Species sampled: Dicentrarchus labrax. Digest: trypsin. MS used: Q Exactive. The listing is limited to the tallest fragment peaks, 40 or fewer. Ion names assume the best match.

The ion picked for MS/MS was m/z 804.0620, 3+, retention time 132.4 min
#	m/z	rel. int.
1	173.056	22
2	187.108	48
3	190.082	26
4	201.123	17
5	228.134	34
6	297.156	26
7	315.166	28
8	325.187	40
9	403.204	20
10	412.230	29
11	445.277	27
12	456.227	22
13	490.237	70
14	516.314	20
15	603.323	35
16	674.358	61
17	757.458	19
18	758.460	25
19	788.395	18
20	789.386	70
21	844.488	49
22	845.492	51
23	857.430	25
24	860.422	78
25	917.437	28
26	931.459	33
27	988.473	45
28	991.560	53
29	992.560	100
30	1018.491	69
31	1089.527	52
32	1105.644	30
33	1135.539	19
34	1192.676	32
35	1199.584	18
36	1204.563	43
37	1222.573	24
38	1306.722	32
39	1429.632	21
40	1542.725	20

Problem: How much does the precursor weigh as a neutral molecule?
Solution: Computed: 2409.164 Da. Method: (m/z − 1.00728) × 3.

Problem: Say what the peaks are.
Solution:
y3: 403.204
y4: 490.237
y5: 603.323
y6: 674.358
y7: 789.386
y8: 860.422
y9: 931.459
y10: 1018.491
y11: 1089.527
b7: 788.395
b8: 917.437
b9: 988.473
b10: 1135.539
b11: 1222.573
b11-H2O: 1204.563
internal-SV: 187.108
internal-SL: 201.123
internal-LSN-H2O: 297.156
internal-LSN: 315.166

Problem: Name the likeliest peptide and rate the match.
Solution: KSWDSLAEAFSVASAADALSNNR (prob. 99%)